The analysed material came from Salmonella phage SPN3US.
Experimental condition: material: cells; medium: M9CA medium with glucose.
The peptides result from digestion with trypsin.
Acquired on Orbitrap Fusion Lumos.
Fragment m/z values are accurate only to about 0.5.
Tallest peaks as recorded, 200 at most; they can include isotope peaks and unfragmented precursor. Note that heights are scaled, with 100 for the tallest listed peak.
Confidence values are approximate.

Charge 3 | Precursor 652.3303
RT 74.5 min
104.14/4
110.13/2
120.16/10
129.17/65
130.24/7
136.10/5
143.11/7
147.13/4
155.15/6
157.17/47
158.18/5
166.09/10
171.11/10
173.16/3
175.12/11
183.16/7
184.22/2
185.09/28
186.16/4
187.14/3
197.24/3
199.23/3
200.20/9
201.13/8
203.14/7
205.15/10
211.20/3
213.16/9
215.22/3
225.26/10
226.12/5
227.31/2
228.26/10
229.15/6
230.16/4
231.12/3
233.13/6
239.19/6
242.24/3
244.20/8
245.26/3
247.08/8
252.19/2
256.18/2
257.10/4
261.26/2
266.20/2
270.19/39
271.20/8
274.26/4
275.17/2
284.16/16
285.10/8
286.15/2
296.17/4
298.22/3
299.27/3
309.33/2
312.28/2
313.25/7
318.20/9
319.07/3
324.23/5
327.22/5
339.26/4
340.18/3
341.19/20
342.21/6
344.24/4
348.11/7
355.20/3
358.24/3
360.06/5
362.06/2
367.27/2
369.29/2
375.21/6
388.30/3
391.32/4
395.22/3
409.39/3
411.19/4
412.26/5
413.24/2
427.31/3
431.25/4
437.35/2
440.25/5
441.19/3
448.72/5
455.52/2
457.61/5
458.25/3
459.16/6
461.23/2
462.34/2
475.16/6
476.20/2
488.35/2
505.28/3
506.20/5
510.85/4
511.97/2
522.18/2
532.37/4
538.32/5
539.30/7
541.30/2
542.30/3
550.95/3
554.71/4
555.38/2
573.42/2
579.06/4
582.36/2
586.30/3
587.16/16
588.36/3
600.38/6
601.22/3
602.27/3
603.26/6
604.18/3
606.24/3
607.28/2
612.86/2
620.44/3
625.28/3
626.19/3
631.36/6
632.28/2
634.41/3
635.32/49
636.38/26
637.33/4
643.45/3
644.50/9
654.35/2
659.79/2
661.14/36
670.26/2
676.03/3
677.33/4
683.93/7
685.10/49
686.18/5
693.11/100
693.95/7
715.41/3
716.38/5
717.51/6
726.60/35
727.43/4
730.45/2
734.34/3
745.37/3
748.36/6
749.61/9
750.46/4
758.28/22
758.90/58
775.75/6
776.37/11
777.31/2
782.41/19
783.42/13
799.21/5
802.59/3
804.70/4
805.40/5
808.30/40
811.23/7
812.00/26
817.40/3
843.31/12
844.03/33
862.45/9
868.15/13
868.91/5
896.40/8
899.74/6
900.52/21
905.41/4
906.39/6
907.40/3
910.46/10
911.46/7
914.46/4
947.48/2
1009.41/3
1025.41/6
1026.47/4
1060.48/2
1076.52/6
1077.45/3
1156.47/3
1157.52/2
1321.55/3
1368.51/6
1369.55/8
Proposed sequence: GVLAVM[Oxidation]PDMDKFPYTVR (confidence 80%) or GVLAVMPDM[Oxidation]DKFPYTVR (confidence 20%)
Labelled peaks for the leading candidate: 104.14 [imm. M], 120.16 [imm. F], 129.17 [a2], 136.10 [imm. Y], 157.17 [b2], 171.11 [b4(2+)], 175.12 [y1], 270.19 [b3], 274.26 [y2], 318.20 [y5(2+)], 341.19 [b4], 375.21 [y3], 440.25 [b5], 538.32 [y4], 587.16 [b11(2+) or b6], 635.32 [y5], 661.14 [b12(2+)], 685.10 [y11(2+)], 758.28 [y12(2+)], 782.41 [y6], 783.42 [y6 iso1], 808.30 [y13(2+)], 843.31 [y14(2+)], 910.46 [y7], 911.46 [y7 iso1]